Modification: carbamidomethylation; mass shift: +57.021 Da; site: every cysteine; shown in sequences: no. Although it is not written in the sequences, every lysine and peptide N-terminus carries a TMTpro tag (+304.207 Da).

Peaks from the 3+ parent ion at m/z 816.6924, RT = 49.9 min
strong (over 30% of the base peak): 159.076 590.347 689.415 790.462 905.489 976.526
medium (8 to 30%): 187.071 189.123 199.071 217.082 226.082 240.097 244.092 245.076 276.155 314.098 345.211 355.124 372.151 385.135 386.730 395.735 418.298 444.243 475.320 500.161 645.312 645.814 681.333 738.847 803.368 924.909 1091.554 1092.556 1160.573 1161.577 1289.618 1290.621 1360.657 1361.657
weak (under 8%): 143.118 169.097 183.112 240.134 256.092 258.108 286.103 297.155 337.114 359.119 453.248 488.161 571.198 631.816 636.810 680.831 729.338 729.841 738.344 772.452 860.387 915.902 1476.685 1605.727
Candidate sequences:
- LGDVTDADS[Phospho]EADENEQVSAV [high]
Chemical formula: C90[13C]7H156N23[15N]2O46P | Calculated monoisotopic mass: 2447.0549 Da | Error: +0.2 ppm | Share of listed intensity explained: 70% | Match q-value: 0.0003 | Protein's organism: Homo sapiens | Stretches of unproven order: S9-V17, A19-V20
What each peak is:
m/z 159.076: SA internal
m/z 187.071: DA internal
m/z 189.123: y2
m/z 199.071: TD-H2O internal
m/z 217.082: TD internal
m/z 226.082: EN-H2O internal
m/z 240.097: EQ-H2O internal
m/z 244.092: EN internal
m/z 245.076: DE internal
m/z 258.108: EQ internal
m/z 276.155: y3
m/z 359.119: DEN internal
m/z 372.151: NEQ internal
m/z 418.298: b1
m/z 475.320: b2
m/z 488.161: DENE internal
m/z 590.347: b3
m/z 689.415: b4
m/z 729.338: y7-NH3
m/z 772.452: b5-H2O
m/z 790.462: b5
m/z 905.489: b6
m/z 976.526: b7
m/z 1091.554: b8
m/z 1092.556: b8 13C
m/z 1160.573: b9-H3PO4
m/z 1161.577: b9-H3PO4 13C
m/z 1289.618: b10-H3PO4
m/z 1290.621: b10-H3PO4 13C
m/z 1360.657: b11-H3PO4
m/z 1361.657: b11-H3PO4 13C

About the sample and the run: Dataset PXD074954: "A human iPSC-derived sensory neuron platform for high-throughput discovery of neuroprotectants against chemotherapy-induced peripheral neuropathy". Source species: Homo sapiens. Sample details: run type: fraction series; extract: Fe-NTA phosphopeptide enrichment; fraction: 7. Proteolysis: trypsin. Acquisition details: instrument Orbitrap Ascend, fragmentation HCD.